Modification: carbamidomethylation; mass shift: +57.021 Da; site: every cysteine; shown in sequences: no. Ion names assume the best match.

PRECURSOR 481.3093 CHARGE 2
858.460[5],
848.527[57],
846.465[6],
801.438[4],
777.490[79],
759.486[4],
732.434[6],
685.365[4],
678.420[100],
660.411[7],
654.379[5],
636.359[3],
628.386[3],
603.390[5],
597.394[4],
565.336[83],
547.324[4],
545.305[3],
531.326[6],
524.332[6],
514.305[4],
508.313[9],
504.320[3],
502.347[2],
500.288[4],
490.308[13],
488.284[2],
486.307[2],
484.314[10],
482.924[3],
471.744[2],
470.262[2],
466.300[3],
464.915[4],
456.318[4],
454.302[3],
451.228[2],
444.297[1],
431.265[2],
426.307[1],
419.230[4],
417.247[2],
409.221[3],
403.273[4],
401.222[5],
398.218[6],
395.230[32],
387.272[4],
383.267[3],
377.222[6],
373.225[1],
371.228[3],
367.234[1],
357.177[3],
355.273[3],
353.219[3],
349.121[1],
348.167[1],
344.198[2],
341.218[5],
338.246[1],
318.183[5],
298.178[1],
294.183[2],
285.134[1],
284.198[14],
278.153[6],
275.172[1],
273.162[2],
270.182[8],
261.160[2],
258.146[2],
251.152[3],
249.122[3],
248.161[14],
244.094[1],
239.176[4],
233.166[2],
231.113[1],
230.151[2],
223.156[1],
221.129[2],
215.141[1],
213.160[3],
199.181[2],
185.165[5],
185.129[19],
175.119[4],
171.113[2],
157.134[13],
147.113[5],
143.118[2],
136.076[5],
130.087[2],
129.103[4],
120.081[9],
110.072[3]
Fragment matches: 147.113 is y(1); 248.161 is y(2); 395.230 is y(3); 508.313 is y(4); 565.336 is y(5); 678.420 is y(6); 777.490 is y(7); 848.527 is y(8); 185.129 is b(2); 284.198 is b(3); 454.302 is b(5); 129.103 is y(1)-H2O; 130.087 is y(1)-NH3; 230.151 is y(2)-H2O; 377.222 is y(3)-H2O; 490.308 is y(4)-H2O; 547.324 is y(5)-H2O; 660.411 is y(6)-H2O; 157.134 is a(2); 426.307 is a(5); 143.118 is int(AV-CO); 171.113 is int(AV); 185.165 is int(VL-CO); 213.160 is int(VL); 221.129 is int(FT-CO); 231.113 is int(FT-H2O); 233.166 is int(LF-CO); 249.122 is int(FT); 261.160 is int(LF); 270.182 is int(VLG); 318.183 is int(GLF); 341.218 is int(AVLG); 383.267 is int(VLGL); 419.230 is int(GLFT); 431.265 is int(LGLF); 120.081 is imm(F)
Best match: LAVLGLFTK
Est. probability: 0.99
Modified residues: none | Elemental formula: C47H80N10O11 | Calculated monoisotopic mass: 960.6008 Da | Explained intensity: 73% | Protein match: Armadillo/beta-catenin family repeat-containing protein (BN1205_013090, A0A0F7UST5) | Species: Toxoplasma gondii | Measured neutral mass: 960.604 Da | Residues the ladder does not order: none

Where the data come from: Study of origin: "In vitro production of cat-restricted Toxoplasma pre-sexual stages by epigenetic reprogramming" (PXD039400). The study's record names Homo sapiens and Toxoplasma gondii RH. Sample details: strain: RH AP2XII-1 mAID / AP2XI-2 mAID; material: infected human foreskin fibroblast cells; genotype: AP2XII-1 and AP2XI-2 conditional double knockdown (auxin-inducible degron); treatment: indole-3-acetic acid (AP2 depletion); time: 48 h; medium: DMEM with 10% fetal bovine serum. Digested with trypsin. Spectrometer: Q Exactive HF.